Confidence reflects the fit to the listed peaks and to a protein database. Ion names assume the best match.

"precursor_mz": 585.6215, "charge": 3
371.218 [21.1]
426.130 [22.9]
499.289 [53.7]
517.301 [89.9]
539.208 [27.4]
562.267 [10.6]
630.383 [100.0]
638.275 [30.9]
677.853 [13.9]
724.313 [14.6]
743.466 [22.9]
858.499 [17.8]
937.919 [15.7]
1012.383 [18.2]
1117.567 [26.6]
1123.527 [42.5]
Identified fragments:
y4-18 499.289
y4 517.301
b6 539.208
y5 630.383
b7 638.275
y6 743.466
y7 858.499
b11 1012.383
y10 1117.567
ID: SAGADIVGSDDLIEQIK, carrying an aluminium ion in place of three protons (+23.958 Da) at an undetermined site 40%

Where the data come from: organism=Arabidopsis thaliana. Digested with trypsin. MS/MS acquired on Q Exactive.